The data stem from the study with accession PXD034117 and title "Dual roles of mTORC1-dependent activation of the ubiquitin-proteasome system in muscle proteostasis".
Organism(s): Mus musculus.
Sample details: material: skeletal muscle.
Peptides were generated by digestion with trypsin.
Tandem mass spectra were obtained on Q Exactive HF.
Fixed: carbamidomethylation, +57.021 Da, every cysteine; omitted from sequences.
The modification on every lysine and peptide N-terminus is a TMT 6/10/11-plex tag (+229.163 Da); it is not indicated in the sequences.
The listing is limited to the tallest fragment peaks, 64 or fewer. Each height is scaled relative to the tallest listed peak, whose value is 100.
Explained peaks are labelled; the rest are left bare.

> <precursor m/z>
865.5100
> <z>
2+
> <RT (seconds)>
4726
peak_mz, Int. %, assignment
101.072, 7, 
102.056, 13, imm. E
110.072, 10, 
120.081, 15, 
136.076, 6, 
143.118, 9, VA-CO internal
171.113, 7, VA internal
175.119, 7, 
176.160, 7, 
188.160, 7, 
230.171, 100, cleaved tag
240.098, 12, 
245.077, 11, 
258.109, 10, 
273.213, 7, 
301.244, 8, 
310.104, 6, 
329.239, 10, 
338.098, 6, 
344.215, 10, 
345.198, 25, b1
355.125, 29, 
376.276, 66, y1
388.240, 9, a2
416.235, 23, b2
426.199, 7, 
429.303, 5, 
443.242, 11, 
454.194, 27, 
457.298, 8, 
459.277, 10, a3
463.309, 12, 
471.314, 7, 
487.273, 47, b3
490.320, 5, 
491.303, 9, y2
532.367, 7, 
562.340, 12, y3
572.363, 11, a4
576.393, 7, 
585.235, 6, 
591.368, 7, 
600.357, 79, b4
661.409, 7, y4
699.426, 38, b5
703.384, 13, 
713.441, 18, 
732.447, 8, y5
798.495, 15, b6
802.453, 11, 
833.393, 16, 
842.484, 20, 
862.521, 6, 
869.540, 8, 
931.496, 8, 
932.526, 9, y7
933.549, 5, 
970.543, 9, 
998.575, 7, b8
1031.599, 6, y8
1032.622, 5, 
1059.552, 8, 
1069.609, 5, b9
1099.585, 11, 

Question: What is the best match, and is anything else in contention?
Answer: DAALVVAEAVADK - 99%

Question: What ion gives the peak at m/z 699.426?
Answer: m/z 699.426 is due to b5, that is, the first 5 residues (DAALV), charge 1+.

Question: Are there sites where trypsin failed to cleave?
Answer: Missed cleavages: none.

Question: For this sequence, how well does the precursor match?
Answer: The mass error is +1.6 ppm, as the calculated m/z is 865.5086.

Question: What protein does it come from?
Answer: Ran GTPase-activating protein 1 (Rangap1, P46061), residues 308 to 320.